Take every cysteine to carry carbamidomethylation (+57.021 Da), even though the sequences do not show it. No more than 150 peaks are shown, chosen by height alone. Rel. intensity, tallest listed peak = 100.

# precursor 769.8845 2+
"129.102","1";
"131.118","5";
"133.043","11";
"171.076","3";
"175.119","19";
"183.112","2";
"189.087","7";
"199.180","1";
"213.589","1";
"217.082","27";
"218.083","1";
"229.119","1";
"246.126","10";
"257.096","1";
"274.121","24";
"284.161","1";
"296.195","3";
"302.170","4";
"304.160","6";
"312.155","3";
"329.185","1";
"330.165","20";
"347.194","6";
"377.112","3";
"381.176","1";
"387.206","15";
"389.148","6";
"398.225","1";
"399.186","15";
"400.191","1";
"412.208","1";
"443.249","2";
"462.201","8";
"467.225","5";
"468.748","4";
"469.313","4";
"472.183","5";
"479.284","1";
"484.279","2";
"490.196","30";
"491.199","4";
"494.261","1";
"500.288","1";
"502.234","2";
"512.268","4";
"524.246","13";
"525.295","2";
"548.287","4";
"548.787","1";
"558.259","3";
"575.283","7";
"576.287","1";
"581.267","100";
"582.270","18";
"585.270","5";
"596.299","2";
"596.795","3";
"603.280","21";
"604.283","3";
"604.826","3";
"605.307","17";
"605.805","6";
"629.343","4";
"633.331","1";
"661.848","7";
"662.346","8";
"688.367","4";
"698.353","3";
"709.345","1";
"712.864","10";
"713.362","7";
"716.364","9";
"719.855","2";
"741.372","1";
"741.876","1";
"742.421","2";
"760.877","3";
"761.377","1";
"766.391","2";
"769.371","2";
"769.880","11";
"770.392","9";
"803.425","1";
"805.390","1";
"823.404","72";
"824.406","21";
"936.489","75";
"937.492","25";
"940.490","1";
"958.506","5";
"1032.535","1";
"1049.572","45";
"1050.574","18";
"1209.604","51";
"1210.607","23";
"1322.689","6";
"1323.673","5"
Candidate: TDICLLK[+114.0429]GGYER
Probability correct: 99%
Formula: C65H107N19O22S
Calculated mass: 1537.7559 Da
Error: -0.9 ppm
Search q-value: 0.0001
Source protein: Dual specificity protein phosphatase 4 (Dusp4, Q8BFV3)
Protein positions: 142-153
Order not fixed by the main ion series: T1-D2
Assignments: 133.043 Imm-C(cam), 175.119 y1, 189.087 a2, 217.082 b2, 218.083 b2 M+1, 229.119 int. DI, 246.126 int. IC-CO, 274.121 int. IC, 302.170 a3, 304.160 y2, 312.155 b3-H2O, 330.165 b3, 387.206 int. ICL, 389.148 int. DIC, 412.208 y6 2+, 462.201 a4, 467.225 y3, 468.748 y7 2+, 469.313 int. LLK[+114.0429], 472.183 b4-H2O, 490.196 b4, 491.199 b4 M+1, 500.288 int. ICLL, 502.234 int. DICL, 524.246 y4, 525.295 y8 2+, 575.283 a5, 576.287 a5 M+1, 581.267 y5, 582.270 y5 M+1, 585.270 b5-H2O, 596.299 y9-H2O 2+, 596.795 y9-NH3 2+, 603.280 b5, 604.283 b5 M+1, 605.307 y9 2+, 605.805 y9 2+ M+1, 629.343 int. CLLK[+114.0429], 661.848 y10 2+, 662.346 y10 2+ M+1, 688.367 a6, 698.353 b6-H2O, 716.364 b6, 760.877 parent-H2O 2+, 761.377 parent-H2O 2+ M+1, 769.880 parent 2+, 805.390 y6-H2O, 823.404 y6, 824.406 y6 M+1, 936.489 y7, 937.492 y7 M+1, 940.490 b7-H2O, 958.506 b7, 1049.572 y8, 1050.574 y8 M+1, 1209.604 y9, 1210.607 y9 M+1, 1322.689 y10

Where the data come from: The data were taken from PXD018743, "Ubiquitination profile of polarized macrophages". This sample is of Mus musculus origin. Conditions of this sample: material: macrophages; treatment: interleukin-4; extract: K-ε-GG ubiquitin remnant peptide enrichment. Digestion enzyme: trypsin. Instrument used: Q Exactive. Fragmentation used: HCD.